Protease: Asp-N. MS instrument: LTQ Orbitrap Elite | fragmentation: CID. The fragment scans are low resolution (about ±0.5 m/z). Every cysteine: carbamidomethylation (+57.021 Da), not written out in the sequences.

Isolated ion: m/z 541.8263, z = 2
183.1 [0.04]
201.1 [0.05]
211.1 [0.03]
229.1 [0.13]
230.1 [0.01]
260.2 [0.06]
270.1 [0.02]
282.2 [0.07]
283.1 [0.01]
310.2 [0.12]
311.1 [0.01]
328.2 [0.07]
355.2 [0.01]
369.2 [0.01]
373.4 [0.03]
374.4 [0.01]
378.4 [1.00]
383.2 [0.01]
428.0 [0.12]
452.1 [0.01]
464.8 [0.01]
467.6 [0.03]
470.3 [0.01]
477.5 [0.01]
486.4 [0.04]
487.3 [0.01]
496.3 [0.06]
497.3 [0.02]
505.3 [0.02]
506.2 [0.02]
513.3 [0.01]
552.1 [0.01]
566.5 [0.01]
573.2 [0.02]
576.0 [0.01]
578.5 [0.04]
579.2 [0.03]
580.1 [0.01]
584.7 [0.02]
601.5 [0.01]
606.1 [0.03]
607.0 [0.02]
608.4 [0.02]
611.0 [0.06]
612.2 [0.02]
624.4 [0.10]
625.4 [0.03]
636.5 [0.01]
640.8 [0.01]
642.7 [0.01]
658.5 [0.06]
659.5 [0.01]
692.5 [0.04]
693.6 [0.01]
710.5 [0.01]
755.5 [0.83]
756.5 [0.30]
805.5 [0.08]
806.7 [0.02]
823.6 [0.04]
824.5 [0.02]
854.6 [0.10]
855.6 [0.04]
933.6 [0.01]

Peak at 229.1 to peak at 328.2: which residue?
The difference is 99.1, which corresponds to valine (V), residue mass 99.1.

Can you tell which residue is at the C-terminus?
Leucine or isoleucine (L/I).

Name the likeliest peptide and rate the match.
EVVPGDILKL (prob. 0.99)

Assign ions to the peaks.
201.1 [a2+] | 211.1 [b2-H2O+] | 229.1 [b2+] | 260.2 [y2+] | 310.2 [b3-H2O+] | 328.2 [b3+] | 373.4 [y3+] | 374.4 [y3+ M+1] | 378.4 [y7++] | 428.0 [y8++] | 486.4 [y4+] | 487.3 [y4+ M+1] | 658.5 [y6+] | 659.5 [y6+ M+1] | 692.5 [b7-H2O+] | 693.6 [b7-H2O+ M+1] | 755.5 [y7+] | 756.5 [y7+ M+1] | 805.5 [b8-H2O+] | 823.6 [b8+] | 824.5 [b8+ M+1] | 854.6 [y8+] | 855.6 [y8+ M+1]